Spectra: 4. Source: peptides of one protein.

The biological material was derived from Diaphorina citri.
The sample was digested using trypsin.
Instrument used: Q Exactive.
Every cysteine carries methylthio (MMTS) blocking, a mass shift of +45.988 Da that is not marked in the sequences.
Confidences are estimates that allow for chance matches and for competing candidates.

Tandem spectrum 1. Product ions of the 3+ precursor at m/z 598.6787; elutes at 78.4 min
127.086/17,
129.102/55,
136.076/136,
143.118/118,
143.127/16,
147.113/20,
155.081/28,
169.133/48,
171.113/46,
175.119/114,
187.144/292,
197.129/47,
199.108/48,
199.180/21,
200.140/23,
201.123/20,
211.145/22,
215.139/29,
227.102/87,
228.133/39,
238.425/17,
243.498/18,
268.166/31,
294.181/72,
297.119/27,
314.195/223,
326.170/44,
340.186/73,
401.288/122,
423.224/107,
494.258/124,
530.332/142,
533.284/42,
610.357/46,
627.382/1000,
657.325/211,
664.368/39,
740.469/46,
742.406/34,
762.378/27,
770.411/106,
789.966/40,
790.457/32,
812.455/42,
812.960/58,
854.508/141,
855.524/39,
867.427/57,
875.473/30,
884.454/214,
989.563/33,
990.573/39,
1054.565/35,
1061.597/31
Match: GLPPVEAYLNIPEIIR
Confidence: 0.99
Peak annotations:
mz,ion
136.076,immonium Y
143.118,a2+
169.133,internal PV-CO
171.113,b2+
175.119,y1+
197.129,internal PV
199.108,internal PE-CO
200.140,internal LN-CO
211.145,internal LP
227.102,internal PE
228.133,internal LN
268.166,b3+
294.181,internal PPV
314.195,y5++
326.170,internal PVE
340.186,internal IPE
401.288,y3+
423.224,internal PPVE
494.258,internal PPVEA
530.332,y4+
610.357,y5-NH3+
627.382,y5+
657.325,internal PPVEAY
664.368,b7+
740.469,y6+
812.455,y14++
812.960,y14++ isotope
854.508,y7+
1054.565,b10+

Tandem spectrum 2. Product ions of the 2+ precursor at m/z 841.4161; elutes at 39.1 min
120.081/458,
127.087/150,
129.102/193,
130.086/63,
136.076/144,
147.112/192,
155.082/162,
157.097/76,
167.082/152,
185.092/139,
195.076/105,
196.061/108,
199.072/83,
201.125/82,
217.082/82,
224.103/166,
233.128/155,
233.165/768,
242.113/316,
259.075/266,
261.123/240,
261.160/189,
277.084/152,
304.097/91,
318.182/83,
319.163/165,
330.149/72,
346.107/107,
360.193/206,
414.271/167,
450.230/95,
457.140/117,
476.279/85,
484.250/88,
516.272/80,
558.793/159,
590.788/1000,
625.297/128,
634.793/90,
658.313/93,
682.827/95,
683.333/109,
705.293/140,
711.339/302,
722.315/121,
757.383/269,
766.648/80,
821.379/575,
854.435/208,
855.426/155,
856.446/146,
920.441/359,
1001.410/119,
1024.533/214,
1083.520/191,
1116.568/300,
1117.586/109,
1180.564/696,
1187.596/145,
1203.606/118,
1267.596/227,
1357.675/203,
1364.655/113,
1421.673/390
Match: FIGPSPYVVQQM(ox)GDK
Confidence: 0.99
Peak annotations:
mz,ion
120.081,immonium F
127.087,internal GP-CO
129.102,y1-H2O+
130.086,y1-NH3+
136.076,immonium Y
147.112,y1+
155.082,internal GP
157.097,internal PS-CO
167.082,internal PS-H2O
185.092,internal PS
224.103,internal GPS-H2O
233.128,internal PY-CO
233.165,a2+
242.113,internal GPS
261.123,internal PY
261.160,b2+
318.182,b3+
319.163,y3+
360.193,internal PYV
484.250,b5-H2O+
590.788,y10++
625.297,y11-H2O++
658.313,y6-CH4SO+
682.827,y12++
683.333,y12++ isotope
705.293,y6-NH3+
711.339,y13++
722.315,y6+
757.383,y7-CH4SO+
821.379,y7+
920.441,y8+
1083.520,y9+
1116.568,y10-CH4SO+
1180.564,y10+
1203.606,y11-CH4SO+
1267.596,y11+
1357.675,y13-CH4SO+
1364.655,y12+
1421.673,y13+

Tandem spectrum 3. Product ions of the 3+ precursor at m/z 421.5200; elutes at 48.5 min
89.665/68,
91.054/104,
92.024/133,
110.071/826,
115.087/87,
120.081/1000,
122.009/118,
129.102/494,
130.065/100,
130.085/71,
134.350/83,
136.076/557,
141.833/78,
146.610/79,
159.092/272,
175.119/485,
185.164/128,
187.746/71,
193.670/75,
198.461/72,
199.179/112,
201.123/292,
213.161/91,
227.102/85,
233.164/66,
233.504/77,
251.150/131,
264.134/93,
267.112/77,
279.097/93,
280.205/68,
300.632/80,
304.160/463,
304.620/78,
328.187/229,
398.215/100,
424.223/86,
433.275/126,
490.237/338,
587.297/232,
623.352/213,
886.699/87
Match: FLHECPWER
Confidence: 0.99
Peak annotations:
mz,ion
110.071,immonium H
120.081,immonium F
159.092,immonium W
175.119,y1+
233.164,a2+
251.150,internal LH
264.134,b4++
304.160,y2+
398.215,b3+
490.237,y3+
587.297,y4+

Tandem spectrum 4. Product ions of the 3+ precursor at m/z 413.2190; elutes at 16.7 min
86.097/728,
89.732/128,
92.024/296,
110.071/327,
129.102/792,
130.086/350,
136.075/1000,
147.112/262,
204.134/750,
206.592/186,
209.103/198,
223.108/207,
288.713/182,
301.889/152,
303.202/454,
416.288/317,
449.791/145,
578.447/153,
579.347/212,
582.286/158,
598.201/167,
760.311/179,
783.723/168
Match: QKADESYLVGK
Confidence: 0.99
Peak annotations:
mz,ion
86.097,immonium L/I
129.102,y1-H2O+
130.086,y1-NH3+
136.075,immonium Y
147.112,y1+
204.134,y2+
303.202,y3+
416.288,y4+
579.347,y5+

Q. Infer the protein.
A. Pyruvate carboxylase, mitochondrial isoform X1 (LOC103506729, A0A3Q0IMQ9).

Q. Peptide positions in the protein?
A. QKADESYLVGK (78-88), GLPPVEAYLNIPEIIR (89-104), FIGPSPYVVQQMGDK (138-152), FLHECPWER (636-644).

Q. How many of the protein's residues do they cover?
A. 51/770 residues (7%).